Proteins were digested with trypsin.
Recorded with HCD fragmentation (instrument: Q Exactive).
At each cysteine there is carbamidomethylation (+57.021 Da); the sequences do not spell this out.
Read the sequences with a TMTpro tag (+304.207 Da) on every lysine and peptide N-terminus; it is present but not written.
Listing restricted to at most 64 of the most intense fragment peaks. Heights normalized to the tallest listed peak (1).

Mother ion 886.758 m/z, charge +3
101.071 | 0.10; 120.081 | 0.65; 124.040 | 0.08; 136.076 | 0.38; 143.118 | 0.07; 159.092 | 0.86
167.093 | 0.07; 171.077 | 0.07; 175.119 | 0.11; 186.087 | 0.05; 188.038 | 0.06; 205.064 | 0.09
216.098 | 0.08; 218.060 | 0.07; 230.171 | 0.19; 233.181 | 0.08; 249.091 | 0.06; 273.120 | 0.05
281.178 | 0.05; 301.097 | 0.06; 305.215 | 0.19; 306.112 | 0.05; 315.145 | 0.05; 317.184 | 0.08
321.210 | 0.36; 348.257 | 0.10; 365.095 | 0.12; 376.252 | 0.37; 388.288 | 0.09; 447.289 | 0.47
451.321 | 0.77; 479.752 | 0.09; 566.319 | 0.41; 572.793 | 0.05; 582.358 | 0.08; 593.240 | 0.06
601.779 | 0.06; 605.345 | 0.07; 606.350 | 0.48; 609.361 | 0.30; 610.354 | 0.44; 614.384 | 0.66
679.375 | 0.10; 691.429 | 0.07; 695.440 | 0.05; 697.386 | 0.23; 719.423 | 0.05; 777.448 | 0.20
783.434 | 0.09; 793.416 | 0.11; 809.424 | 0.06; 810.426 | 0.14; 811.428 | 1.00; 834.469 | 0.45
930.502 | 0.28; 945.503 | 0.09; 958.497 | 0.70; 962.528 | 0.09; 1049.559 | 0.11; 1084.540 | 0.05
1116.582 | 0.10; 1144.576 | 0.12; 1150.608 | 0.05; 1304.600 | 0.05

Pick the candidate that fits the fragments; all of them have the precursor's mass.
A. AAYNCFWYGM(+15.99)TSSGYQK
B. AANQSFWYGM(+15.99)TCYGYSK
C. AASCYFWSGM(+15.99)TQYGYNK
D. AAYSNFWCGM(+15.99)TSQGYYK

D, peptide AAYSNFWCGM(+15.99)TSQGYYK.

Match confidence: near certain, 99%
Explained peaks:
b5: 811.428
imm W: 159.092
y1: 451.321
b6: 958.497
y2: 614.384
imm F: 120.081
b2: 447.289
y4: 834.469
b3: 610.354
imm Y: 136.076
b1: 376.252
a6: 930.502
b4: 697.386
y3: 777.448
whole tag: 305.215
internal-CGM(+15.99): 365.095
b7: 1144.576
b5-H2O: 793.416
y6: 1049.559
b4-H2O: 679.375
imm Q: 101.071
a1: 348.257
a7: 1116.582
internal-GM(+15.99): 205.064
a5: 783.434
y5: 962.528
y5-NH3: 945.503
a3: 582.358
internal-SQ: 216.098
internal-CG: 218.060
internal-M(+15.99)T: 249.091
y7: 1150.608
internal-SQG: 273.120
internal-GM(+15.99)T: 306.112
b8: 1304.600
internal-QG: 186.087